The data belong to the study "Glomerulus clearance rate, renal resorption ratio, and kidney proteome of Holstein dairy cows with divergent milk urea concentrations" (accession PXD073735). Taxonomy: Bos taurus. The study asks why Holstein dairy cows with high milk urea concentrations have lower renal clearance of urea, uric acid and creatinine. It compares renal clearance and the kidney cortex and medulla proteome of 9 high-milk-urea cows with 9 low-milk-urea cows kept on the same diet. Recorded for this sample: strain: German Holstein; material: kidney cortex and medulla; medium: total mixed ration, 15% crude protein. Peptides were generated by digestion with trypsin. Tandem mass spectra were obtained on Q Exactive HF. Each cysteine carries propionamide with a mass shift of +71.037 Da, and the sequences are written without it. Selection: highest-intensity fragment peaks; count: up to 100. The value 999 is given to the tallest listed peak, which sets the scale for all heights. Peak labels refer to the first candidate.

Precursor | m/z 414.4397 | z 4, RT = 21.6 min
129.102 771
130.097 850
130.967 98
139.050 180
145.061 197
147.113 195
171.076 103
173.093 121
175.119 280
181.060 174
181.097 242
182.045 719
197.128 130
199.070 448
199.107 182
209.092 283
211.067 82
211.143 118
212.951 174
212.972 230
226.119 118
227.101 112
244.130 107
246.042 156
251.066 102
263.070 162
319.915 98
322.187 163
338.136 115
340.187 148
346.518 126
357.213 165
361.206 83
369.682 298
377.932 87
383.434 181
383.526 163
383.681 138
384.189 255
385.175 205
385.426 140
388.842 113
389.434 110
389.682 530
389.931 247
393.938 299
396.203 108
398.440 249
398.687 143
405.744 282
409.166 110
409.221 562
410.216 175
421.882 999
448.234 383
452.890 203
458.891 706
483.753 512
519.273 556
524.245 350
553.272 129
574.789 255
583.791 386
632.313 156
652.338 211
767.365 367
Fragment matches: 175.119 = y1 +R, 322.187 = y2 +F, 409.221 = y3 +S, 524.245 = y4 +D, 652.338 = y5 +K, 767.365 = y6 +D, 384.189 = y6 2+, 448.234 = y7 2+ +K, 483.753 = y8 2+ +A, 519.273 = y9 2+ +A, 346.518 = y9 3+, 583.791 = y10 2+ +E, 632.313 = y11 2+ +P, 421.882 = y11 3+, 263.070 = b2 +DM(+15.99), 574.789 = y10-H2O 2+, 199.070 = b2-CH4SO, 398.440 = precursor-CH4SO 4+, 398.687 = precursor-CH4SO 4+ isotope
What it could be:
1. DM(+15.99)EPEAAKDKDSFR [99%]
Chemical formula: C68H107N19O27S; Calculated monoisotopic mass: 1653.7305 Da; Precursor mass error: -0.5 ppm; Intensity explained: 39%; Cleavages seen: 12 of 13; Protein's organism: Bos taurus; Neutral mass: 1653.730 Da